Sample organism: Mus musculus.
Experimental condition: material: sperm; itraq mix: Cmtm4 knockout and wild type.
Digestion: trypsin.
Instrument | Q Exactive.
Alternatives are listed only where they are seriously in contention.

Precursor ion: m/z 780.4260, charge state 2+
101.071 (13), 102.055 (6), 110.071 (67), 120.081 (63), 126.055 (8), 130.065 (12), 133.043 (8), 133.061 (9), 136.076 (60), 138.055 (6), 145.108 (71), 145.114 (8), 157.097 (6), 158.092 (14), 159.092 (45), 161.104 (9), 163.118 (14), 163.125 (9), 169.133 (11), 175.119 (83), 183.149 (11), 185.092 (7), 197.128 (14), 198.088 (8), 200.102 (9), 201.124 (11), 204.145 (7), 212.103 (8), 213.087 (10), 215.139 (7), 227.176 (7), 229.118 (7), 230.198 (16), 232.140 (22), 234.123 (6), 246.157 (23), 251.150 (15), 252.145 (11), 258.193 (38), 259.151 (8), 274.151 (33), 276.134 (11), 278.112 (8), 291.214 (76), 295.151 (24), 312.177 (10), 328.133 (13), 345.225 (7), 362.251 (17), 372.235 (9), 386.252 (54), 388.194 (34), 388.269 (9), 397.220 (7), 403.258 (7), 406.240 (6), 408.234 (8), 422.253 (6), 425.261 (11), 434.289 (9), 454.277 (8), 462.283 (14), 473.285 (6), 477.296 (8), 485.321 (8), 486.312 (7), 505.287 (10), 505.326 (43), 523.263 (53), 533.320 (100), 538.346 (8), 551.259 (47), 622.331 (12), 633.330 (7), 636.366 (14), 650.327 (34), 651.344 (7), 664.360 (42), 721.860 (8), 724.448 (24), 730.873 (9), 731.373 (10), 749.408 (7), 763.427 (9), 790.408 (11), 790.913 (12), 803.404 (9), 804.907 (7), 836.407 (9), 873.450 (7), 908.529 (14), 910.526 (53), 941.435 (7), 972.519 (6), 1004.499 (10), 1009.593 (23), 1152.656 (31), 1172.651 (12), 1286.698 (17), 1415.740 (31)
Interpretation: [iTRAQ4plex]-ENYVWSVLLHR, probability 99%
PTMs: an iTRAQ 4-plex tag on the N-terminus | Chemical formula: C70[13C]3H110N19[15N]O18 | Theoretical neutral mass: 1558.8378 Da | Explained intensity: 42% | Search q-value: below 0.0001 | Taxon: Mus musculus | Observed mass: 1558.837 Da
What each peak is: E immonium (102.055) | H immonium (110.071) | Y immonium (136.076) | tag ion (145.108) | y(1)-NH3+ (158.092) | W immonium (159.092) | y(1)+ (175.119) | a(1)+ (246.157) | b(1)+ (274.151) | y(2)-NH3+ (295.151) | y(2)+ (312.177) | b(2)+ (388.194) | y(3)-NH3+ (408.234) | y(3)+ (425.261) | a(3)+ (523.263) | y(4)+ (538.346) | b(3)+ (551.259) | a(4)+ (622.331) | b(4)+ (650.327) | y(6)+ (724.448) | b(5)+ (836.407) | y(7)+ (910.526) | b(7)-H2O+ (1004.499) | y(8)+ (1009.593) | y(9)+ (1172.651) | y(10)+ (1286.698)